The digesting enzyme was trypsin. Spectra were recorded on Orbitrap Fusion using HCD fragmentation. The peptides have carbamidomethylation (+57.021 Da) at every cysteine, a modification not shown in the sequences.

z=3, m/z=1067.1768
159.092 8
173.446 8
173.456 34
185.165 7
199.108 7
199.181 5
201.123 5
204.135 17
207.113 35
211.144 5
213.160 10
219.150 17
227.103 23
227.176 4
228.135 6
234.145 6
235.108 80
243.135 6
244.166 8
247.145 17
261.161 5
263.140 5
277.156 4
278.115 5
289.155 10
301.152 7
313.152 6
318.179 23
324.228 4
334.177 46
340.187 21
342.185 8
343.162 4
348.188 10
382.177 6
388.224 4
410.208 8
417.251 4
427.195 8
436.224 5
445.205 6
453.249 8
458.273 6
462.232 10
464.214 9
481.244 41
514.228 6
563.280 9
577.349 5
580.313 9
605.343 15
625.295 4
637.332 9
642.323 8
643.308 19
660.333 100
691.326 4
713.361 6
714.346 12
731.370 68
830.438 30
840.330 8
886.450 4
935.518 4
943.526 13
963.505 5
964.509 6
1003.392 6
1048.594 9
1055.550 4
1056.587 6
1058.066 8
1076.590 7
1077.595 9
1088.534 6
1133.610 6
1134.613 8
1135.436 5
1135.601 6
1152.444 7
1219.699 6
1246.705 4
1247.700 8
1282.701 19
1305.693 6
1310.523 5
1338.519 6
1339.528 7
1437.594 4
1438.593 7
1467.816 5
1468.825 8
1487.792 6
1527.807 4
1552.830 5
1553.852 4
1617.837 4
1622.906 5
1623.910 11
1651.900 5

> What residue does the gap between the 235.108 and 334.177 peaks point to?
The interval measures 99.069 and matches valine (V), residue mass 99.068.

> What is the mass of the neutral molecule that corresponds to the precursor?
In daltons, 3198.509, from (m/z − 1.00728) × 3.

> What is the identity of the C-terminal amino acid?
K (lysine).

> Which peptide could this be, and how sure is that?
* YAVFVWNEDTGHYMGFPELLVAPTNNSK [99%]

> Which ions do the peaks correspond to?
234.145 -> y2, 348.188 -> y3, 462.232 -> y4, 563.280 -> y5, 660.333 -> y6, 731.370 -> y7, 830.438 -> y8, 943.526 -> y9, 1282.701 -> y12, 1617.837 -> y15, 235.108 -> b2, 334.177 -> b3, 481.244 -> b4, 580.313 -> b5, 445.205 -> y4-17, 642.323 -> y6-18, 643.308 -> y6-17, 713.361 -> y7-18, 714.346 -> y7-17, 207.113 -> a2, 453.249 -> a4, 185.165 -> internal-LV-28, 199.108 -> internal-PT, 199.181 -> internal-LL-28, 213.160 -> internal-LV, 219.150 -> internal-VF-28, 227.103 -> internal-PE, 227.176 -> internal-LL, 243.135 -> internal-EL, 247.145 -> internal-VF, 313.152 -> internal-PTN, 340.187 -> internal-PEL, 417.251 -> internal-AVFV, 427.195 -> internal-PTNN, 514.228 -> internal-PTNNS, 159.092 -> imm(W)
Likely interfering peptide: RSTIFPNFIGLTFGVYNGK, 2+, precursor 1066.07. Ions: 204.135 -> y2, 318.179 -> y3, 458.273 -> b4, 605.343 -> b5, 637.332 -> y6, 963.505 -> b8, 1055.550 -> y10, 1076.590 -> b9, 1133.610 -> b10, 1246.705 -> b11